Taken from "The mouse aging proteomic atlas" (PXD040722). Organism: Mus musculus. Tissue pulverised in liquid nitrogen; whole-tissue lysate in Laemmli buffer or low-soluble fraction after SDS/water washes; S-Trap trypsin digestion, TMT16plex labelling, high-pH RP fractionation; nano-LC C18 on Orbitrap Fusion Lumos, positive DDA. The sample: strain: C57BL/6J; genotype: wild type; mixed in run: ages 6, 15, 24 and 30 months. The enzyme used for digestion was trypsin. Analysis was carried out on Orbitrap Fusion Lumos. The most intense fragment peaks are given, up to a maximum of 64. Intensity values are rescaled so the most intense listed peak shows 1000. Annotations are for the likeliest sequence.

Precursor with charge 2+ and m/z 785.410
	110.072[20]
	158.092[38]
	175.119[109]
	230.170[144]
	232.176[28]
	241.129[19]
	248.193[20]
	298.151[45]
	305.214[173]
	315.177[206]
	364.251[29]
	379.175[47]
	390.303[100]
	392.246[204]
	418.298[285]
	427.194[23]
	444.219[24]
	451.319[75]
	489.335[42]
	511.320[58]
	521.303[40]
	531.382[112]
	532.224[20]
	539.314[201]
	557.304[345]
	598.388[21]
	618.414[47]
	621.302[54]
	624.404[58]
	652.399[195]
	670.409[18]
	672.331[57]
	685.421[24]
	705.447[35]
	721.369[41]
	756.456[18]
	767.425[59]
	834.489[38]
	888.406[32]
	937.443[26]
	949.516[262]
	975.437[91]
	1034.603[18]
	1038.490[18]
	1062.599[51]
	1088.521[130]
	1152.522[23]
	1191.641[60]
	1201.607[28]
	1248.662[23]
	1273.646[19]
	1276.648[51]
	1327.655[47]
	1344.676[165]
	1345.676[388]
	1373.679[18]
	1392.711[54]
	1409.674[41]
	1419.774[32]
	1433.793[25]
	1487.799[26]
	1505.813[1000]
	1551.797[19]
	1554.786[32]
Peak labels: y1-NH3 at 158.092, y1 at 175.119, cleaved tag at 305.214, y3-CH4SO at 315.177, y3 at 379.175, a1 at 390.303, b1 at 418.298, y4-CH4SO at 444.219, b2 at 531.382, y5-CH4SO at 557.304, b3 at 618.414, y5 at 621.302, y6-CH4SO at 672.331, b4 at 705.447, b5 at 834.489, y8-CH4SO at 888.406, b6 at 949.516, y9-CH4SO at 975.437, a7 at 1034.603, b7 at 1062.599, y10-CH4SO at 1088.521, y10 at 1152.522, b8 at 1191.641, b9 at 1248.662
Top candidate: [TMTpro]-LLSSEDIEGM[Oxidation]R
Confidence: almost certain, 99%
Chemical formula: C59[13C]7H113N15[15N]2O24S | Calculated mass: 1568.8041 Da | Bonds covered: 10 of 10 | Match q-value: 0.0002 | Precursor neutral mass: 1568.805 Da | Order not shown by the fragments: none